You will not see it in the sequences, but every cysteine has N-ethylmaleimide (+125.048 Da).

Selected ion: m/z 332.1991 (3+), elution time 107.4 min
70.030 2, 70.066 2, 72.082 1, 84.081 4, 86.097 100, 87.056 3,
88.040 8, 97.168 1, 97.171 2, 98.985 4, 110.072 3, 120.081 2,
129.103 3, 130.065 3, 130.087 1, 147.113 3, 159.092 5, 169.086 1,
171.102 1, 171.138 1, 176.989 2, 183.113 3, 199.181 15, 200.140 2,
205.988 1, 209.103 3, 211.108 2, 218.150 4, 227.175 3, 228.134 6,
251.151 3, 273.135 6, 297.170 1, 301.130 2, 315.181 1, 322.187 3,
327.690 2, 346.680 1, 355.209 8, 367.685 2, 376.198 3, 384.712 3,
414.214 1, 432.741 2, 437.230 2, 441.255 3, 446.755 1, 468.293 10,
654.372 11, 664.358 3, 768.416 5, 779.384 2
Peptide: LLNWIHAK
Conf.: very strong, 99%
Formula: C48H75N13O10
Theoretical neutral mass: 993.5760 Da
Precursor error: -0.5 ppm
Backbone bonds with an ion: 7 of 7
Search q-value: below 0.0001
From protein: Filamin-A (cher, Q9VEN1)
Location: 145-152
Residues whose order the peaks leave open: none
Peak labels: Imm-K-17 (84.081) | Imm-L/I (86.097) | Imm-N (87.056) | Imm-H (110.072) | y1-18 (129.103) | y1-17 (130.087) | y1 (147.113) | Imm-W (159.092) | a2 (199.181) | y2-18 (200.140) | HA internal (209.103) | y2 (218.150) | b2 (227.175) | LN internal (228.134) | IH internal (251.151) | NW-28 internal (273.135) | NW internal (301.130) | IHA internal (322.187) | y5^2 (327.690) | y3 (355.209) | y6-17^2 (376.198) | y6^2 (384.712) | LNW internal (414.214) | y7-17^2 (432.741) | WIH internal (437.230) | y7^2 (441.255) | y4 (468.293) | y5 (654.372) | y6 (768.416)

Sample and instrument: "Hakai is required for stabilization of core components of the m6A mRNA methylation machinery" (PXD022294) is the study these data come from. Organism of origin: Drosophila melanogaster. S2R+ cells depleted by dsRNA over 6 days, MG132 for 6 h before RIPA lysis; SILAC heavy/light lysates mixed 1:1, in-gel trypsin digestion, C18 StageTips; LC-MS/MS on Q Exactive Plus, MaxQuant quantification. Conditions of this sample: strain: S2R+; material: cells; genotype: control knockdown (lacZ dsRNA). The peptides come from proteins digested with trypsin. Spectra were recorded on Q Exactive Plus using HCD fragmentation.